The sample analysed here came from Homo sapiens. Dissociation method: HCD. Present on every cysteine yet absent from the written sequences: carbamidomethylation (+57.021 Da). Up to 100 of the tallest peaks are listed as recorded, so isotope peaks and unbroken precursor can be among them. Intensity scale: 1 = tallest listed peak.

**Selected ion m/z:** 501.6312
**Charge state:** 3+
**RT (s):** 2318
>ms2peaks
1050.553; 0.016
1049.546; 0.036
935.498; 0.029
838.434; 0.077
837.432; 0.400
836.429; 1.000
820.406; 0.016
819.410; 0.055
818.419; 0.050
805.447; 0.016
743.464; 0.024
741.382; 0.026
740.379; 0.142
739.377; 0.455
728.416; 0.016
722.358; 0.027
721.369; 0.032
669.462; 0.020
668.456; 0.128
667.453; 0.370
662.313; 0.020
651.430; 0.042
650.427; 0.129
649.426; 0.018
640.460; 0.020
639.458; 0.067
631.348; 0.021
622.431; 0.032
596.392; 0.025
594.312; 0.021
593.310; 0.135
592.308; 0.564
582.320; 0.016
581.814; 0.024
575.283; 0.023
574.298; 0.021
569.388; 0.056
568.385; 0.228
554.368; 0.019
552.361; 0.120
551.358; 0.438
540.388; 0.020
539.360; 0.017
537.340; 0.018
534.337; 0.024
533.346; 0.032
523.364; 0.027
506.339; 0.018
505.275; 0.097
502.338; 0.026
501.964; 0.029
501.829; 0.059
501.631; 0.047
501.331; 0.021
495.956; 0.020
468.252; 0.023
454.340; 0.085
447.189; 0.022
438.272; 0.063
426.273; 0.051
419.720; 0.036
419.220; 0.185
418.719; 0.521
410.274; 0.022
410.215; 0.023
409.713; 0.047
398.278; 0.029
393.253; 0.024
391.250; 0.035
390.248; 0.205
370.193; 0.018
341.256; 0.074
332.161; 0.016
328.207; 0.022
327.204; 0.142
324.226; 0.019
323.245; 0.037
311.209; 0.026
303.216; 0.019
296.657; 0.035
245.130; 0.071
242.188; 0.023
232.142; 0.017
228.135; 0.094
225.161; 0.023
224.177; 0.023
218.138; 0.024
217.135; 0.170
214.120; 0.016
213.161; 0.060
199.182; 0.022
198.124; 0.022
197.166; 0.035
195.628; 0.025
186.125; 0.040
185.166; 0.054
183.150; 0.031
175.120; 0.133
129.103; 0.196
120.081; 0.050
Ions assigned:
120.081,immonium F
175.120,y1
185.166,int. LV-CO
186.125,int. NV-CO
195.628,y3^2
213.161,int. LV
214.120,int. NV
217.135,int. PF-CO
218.138,int. PF-CO iso1
224.177,b2-H2O
225.161,b2-NH3
228.135,int. LN
242.188,b2
245.130,int. PF
296.657,y5^2
303.216,y2
323.245,b3-H2O
324.226,b3-NH3
327.204,int. VLN
328.207,int. VLN iso1
332.161,int. PFS
341.256,b3
370.193,y6^2
390.248,y3
391.250,y3 iso1
409.713,y7-H2O^2
410.215,y7-H2O^2 iso1
418.719,y7^2
419.220,y7^2 iso1
419.720,y7^2 iso2
426.273,int. VLNV
447.189,int. PFSD
454.340,b4
468.252,y8^2
495.956,prec-NH3^3
501.631,prec^3
501.964,prec^3 iso1
505.275,y4
540.388,a5
551.358,b5-NH3
552.361,b5-NH3 iso1
568.385,b5
569.388,b5 iso1
574.298,y5-H2O
575.283,y5-NH3
581.814,y10^2
582.320,y10^2 iso1
592.308,y5
593.310,y5 iso1
594.312,y5 iso2
631.348,y11^2
639.458,a6
640.460,a6 iso1
650.427,b6-NH3
651.430,b6-NH3 iso1
662.313,int. PFSDSK
667.453,b6
668.456,b6 iso1
669.462,b6 iso2
721.369,y6-H2O
739.377,y6
740.379,y6 iso1
741.382,y6 iso2
818.419,y7-H2O
819.410,y7-NH3
820.406,y7-NH3 iso1
836.429,y7
837.432,y7 iso1
838.434,y7 iso2
935.498,y8
1049.546,y9
1050.553,y9 iso1
Sequence: KLVLNVPFSDSKR
Confidence in the match: confident, 99%
Runners-up: n/a
Theoretical neutral mass: 1501.8617 Da
Intensity explained: 89%
Cleavages seen: 11 of 12
From protein: Protein-arginine deiminase type-1 (PADI1, Q9ULC6)
Observed mass: 1501.872 Da
Order not fixed by the main ion series: K1-L2